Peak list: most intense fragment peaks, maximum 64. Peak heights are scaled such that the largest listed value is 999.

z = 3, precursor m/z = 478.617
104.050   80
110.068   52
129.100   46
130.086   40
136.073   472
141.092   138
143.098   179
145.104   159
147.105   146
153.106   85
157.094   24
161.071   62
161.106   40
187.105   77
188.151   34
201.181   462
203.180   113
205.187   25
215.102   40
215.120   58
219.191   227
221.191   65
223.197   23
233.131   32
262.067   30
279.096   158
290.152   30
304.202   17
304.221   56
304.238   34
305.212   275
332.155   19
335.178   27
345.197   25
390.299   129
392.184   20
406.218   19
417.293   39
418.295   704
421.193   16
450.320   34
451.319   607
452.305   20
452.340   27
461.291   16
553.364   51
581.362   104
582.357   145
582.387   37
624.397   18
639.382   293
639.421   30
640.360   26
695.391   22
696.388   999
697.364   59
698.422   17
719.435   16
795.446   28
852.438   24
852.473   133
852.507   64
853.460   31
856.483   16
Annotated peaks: y1 +K[+304.2054] at 451.32; y2 +M at 582.36; y3 +G at 639.38; y5 +DV at 853.46; b1 +[+304.2054]-I at 418.30; b2 +Y at 581.36; b3 +D at 696.39; b4 +V at 795.45; b5 +G at 852.47; a1 at 390.30; a2 at 553.36; int(DV) at 215.10; int(YD) at 279.10; immonium M at 104.05; immonium Y at 136.07; whole tag at 305.21
Call: [+304.2054]-IYDVGMK[+304.2054], 99%
PTMs: an iTRAQ 8-plex tag on the N-terminus and an iTRAQ 8-plex tag on K7 | Explained intensity: 60% | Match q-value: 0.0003 | Precursor neutral mass: 1432.829 Da

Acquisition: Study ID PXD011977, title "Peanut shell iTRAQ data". The sample originates from Arachis hypogaea. Protein cleavage by trypsin. The mass spectrometer was TripleTOF 5600.